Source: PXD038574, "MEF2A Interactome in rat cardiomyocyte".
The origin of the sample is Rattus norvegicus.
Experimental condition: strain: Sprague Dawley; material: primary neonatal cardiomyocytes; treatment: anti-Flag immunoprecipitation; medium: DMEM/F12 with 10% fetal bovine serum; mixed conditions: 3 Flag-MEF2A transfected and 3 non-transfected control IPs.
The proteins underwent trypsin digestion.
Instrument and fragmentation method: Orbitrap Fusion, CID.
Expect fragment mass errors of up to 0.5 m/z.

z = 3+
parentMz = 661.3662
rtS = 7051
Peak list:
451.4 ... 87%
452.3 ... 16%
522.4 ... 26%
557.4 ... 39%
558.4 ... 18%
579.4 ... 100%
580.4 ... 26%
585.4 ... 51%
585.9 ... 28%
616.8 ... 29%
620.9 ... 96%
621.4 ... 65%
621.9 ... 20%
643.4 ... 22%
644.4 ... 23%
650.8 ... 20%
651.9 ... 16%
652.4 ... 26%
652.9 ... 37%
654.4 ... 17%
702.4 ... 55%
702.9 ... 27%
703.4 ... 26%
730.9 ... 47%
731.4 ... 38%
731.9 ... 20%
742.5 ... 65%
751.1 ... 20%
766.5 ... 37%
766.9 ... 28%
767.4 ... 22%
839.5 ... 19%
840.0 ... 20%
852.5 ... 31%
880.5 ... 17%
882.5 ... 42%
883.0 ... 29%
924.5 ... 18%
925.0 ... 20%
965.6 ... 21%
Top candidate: (itraq8)-YSALILGM(ox)AYGAK(itraq8) (confident, 99%)
PTMs: an iTRAQ 8-plex tag on the N-terminus, oxidation on M8 and an iTRAQ 8-plex tag on K13 | Elemental formula: C77[13C]14H148N20[15N]2O24S | Precursor mass error: -20.2 ppm | Intensity explained: 48% | Bond coverage: 7 of 12 | Taxon: Rattus norvegicus | Measured neutral mass: 1981.077 Da | Order taken from the database: Y1-I5, G7-M8
Identified fragments: 451.4 is y_1; 452.3 is y_1 isotope; 522.4 is y_2; 579.4 is y_3; 580.4 is y_3 isotope; 585.4 is b_8++; 620.9 is b_9++; 702.4 is b_10++; 730.9 is b_11++; 742.5 is y_4; 766.5 is b_12++; 852.5 is b_5; 965.6 is b_6